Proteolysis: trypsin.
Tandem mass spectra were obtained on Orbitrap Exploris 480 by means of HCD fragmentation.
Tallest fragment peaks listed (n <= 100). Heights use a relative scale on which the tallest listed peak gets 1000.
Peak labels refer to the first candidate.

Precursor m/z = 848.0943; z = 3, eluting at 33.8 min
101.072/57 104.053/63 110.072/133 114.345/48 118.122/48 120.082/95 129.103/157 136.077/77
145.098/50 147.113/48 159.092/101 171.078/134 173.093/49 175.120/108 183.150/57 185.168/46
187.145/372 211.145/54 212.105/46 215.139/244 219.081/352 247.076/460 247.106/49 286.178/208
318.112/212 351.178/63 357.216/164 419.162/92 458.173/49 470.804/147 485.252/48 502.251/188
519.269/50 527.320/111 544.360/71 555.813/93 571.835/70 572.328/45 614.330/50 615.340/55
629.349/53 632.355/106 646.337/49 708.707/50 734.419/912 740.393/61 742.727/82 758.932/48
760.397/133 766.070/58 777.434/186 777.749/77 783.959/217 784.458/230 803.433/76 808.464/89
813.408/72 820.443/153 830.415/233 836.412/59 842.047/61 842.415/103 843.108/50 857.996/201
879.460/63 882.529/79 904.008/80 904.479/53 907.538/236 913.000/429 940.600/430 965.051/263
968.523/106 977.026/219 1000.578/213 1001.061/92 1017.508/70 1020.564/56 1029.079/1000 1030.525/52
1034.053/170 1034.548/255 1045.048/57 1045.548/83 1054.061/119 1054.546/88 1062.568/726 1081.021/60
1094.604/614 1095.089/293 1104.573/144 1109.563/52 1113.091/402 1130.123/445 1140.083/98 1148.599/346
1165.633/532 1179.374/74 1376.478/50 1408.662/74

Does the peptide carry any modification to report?
Modifications to report: none.

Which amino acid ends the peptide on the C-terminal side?
Arginine, symbol R.

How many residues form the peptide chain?
It contains 22 residues.

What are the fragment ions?
y1 +R 175.120, y4 +IKQ 544.360, y9 2+ 571.835, y10 2+ +D 629.349, y12 2+ +PL 734.419, y13 2+ +V 783.959, y15 2+ +EE 913.000, y16 2+ +Q 977.026, y17 2+ +N 1034.053, y18 2+ +G 1062.568, y19 2+ +T 1113.091, y20 2+ +A 1148.599, y20 3+ 766.070, b2 +DM 247.076, b3 +A 318.112, b4 +T 419.162, y15-H2O 2+ 904.008, y15-NH3 2+ 904.479, y16-NH3 2+ 968.523, y18-NH3 2+ 1054.061, y19-NH3 2+ 1104.573, y20-NH3 2+ 1140.083, b5-H2O 458.173, a2 219.081, prec-NH3 3+ 842.415, imm(Q) 101.072, imm(M) 104.053, y13 2+ iso1 784.458, y17 2+ iso1 1034.548

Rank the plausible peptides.
DMATGNQEEVPLDRLAEEIKQR
Confidence: secure
Competing matches: -
Apparently also in the isolation window: FVHTPMVHWPDSMVTYIPEEK [z=3] - y1 147.113, b4 485.252, y4 502.251, y5 615.340, y9 1109.563